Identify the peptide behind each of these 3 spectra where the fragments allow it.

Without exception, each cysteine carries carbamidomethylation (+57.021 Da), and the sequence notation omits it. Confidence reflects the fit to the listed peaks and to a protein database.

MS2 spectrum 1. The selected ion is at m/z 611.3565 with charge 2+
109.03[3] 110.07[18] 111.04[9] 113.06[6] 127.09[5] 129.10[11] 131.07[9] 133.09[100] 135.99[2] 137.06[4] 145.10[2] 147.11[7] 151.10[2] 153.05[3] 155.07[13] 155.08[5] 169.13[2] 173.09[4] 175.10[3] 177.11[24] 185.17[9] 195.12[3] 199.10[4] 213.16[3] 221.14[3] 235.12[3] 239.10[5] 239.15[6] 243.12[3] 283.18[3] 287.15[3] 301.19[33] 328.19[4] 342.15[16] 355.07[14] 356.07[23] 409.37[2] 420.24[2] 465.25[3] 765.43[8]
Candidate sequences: unassigned

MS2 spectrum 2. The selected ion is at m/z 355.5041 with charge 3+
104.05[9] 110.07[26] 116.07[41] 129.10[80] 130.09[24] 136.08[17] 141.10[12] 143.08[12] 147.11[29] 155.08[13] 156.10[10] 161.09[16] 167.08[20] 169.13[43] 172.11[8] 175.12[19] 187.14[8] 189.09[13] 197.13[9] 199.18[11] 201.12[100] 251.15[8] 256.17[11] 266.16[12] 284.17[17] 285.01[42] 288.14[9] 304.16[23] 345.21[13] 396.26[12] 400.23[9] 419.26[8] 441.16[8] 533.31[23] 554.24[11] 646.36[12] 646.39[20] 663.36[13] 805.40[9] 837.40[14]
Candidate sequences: no reliable match

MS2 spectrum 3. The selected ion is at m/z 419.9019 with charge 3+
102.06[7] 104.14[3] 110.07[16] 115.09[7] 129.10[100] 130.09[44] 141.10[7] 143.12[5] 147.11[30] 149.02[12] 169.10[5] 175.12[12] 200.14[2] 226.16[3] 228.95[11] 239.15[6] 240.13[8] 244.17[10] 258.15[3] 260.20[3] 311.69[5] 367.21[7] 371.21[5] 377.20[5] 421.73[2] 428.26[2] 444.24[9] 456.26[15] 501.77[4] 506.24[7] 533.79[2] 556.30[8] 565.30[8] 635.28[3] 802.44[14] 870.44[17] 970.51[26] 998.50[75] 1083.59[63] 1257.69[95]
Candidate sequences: unknown

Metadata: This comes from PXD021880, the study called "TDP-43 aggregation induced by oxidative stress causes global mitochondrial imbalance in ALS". This sample is of Mus musculus origin. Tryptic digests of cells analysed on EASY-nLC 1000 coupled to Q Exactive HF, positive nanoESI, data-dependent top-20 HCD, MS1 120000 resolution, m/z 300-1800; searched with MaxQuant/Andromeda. The protease used was trypsin. The instrument used was Q Exactive HF. Fragment peaks have been charge-reduced to 1+ wherever their charge could be determined.